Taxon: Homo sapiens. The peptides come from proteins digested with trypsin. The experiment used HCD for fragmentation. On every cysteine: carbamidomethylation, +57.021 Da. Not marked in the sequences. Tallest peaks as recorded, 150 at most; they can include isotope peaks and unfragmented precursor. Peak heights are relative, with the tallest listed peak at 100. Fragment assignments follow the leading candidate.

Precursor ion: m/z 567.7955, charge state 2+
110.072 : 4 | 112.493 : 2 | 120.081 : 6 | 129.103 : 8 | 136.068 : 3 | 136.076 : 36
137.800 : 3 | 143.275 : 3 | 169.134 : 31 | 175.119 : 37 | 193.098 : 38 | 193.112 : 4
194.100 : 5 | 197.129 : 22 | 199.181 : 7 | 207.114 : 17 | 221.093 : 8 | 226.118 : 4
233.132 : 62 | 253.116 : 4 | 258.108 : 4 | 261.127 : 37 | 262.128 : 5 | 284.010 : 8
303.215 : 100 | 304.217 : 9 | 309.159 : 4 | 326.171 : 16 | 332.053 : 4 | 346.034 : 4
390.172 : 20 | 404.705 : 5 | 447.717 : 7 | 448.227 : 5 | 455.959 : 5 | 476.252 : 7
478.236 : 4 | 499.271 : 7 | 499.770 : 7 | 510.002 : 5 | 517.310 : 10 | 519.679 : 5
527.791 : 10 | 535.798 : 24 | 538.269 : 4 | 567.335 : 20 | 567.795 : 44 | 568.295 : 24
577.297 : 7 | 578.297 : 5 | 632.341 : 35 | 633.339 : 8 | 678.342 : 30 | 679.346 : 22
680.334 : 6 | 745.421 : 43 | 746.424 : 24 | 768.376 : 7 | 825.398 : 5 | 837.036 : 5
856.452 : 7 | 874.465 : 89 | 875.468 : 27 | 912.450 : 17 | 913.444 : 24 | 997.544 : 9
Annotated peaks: 175.12 [y1]; 197.13 [b2-CH4SO]; 233.13 [a2]; 261.13 [b2]; 262.13 [b2 M+1]; 303.22 [y2]; 304.22 [y2 M+1]; 326.17 [b3-CH4SO]; 390.17 [b3]; 517.31 [y4]; 535.80 [precursor-CH4SO++]; 567.80 [precursor++]; 568.30 [precursor++ M+1]; 632.34 [y5]; 633.34 [y5 M+1]; 745.42 [y6]; 746.42 [y6 M+1]; 768.38 [b7-CH4SO]; 856.45 [y7-H2O]; 874.47 [y7]; 875.47 [y7 M+1]
Rank 1: M[+15.9949]LELDVDKR (prob. 99%)
Molecular formula: C47H83N13O17S; Precursor error: +1.2 ppm; Neutral mass: 1133.576 Da; Residues the ladder does not order: M1-L2, V6-D7